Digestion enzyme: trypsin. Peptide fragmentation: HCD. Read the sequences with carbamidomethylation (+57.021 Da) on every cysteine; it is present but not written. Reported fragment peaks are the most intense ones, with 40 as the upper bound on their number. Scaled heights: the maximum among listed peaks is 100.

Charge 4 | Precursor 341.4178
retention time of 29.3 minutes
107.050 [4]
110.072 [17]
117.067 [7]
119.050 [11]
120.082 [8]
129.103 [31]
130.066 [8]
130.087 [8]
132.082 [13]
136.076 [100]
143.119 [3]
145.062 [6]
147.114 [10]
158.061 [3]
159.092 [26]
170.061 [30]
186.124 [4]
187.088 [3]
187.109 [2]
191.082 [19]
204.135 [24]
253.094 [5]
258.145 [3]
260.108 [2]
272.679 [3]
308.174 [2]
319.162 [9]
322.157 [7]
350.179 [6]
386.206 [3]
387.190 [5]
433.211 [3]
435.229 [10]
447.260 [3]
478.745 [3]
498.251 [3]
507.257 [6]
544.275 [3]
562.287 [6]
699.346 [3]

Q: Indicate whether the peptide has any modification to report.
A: Yes. To report: deamidation on N10.

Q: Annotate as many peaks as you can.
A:
m/z 147.11: y1
m/z 204.14: y2
m/z 319.16: y3
m/z 447.26: y4
m/z 562.29: y5
m/z 699.35: y6
m/z 350.18: y6^2+
m/z 435.23: y8^2+
m/z 478.75: y9^2+
m/z 507.26: y10^2+
m/z 129.10: y1-H2O
m/z 130.09: y1-NH3
m/z 186.12: y2-H2O
m/z 187.11: y2-NH3
m/z 544.28: y5-H2O
m/z 498.25: y10-H2O^2+
m/z 322.16: a2
m/z 117.07: int. GS-CO
m/z 145.06: int. GS
m/z 253.09: int. HD
m/z 258.15: int. SGL
m/z 308.17: int. GLH
m/z 110.07: imm. H
m/z 136.08: imm. Y
m/z 159.09: imm. W

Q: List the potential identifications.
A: YWGSGLHDKN[Deamidated]GK
How sure: 99%
Competing matches: -

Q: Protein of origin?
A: Serine/threonine-protein kinase VRK1 (VRK1, Q99986), residues 113 to 124.